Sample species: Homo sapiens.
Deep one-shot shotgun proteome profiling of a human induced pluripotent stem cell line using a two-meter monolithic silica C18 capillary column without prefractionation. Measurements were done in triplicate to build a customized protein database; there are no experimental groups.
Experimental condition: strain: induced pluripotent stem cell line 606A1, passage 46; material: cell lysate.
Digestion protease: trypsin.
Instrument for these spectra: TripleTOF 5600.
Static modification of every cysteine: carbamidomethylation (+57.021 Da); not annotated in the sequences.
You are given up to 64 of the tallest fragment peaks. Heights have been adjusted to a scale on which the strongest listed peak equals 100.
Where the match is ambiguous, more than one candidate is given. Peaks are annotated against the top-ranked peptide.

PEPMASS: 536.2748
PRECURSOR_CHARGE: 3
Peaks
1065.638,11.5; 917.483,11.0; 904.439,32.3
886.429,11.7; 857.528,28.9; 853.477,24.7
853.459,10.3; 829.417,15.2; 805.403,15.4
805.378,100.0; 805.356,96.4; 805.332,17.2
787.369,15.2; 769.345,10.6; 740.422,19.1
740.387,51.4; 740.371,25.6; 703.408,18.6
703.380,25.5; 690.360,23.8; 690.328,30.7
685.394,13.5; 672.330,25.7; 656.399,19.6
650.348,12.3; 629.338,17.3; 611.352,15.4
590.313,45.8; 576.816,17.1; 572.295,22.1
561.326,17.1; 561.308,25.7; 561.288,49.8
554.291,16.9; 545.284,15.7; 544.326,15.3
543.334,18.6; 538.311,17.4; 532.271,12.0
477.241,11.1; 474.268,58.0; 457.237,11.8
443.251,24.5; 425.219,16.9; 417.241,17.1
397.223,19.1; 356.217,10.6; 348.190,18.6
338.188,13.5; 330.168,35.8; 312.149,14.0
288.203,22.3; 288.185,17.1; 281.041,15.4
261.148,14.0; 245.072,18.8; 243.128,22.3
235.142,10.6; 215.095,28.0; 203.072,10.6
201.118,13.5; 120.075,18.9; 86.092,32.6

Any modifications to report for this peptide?
No, none.

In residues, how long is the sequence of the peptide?
Residue count: 14.

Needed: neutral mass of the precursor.
1605.803 Da, which is the difference m/z − 1.00728 multiplied by 3.

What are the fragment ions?
y2 = 288.20; y3 = 417.24; y4 = 474.27; y5 = 561.31; y6 = 690.33; y7 = 805.38; y8 = 904.44; b3 = 348.19; b5 = 590.31; b6 = 703.41; b8 = 917.48; y4-NH3 = 457.24; y6-H2O = 672.33; y7-H2O = 787.37; y8-H2O = 886.43; b6-H2O = 685.39; SLE internal = 330.17; LEL internal = 356.22; SLEL internal = 443.25

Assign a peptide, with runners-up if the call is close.
LFSLELVDESGEIR (prob. 0.99)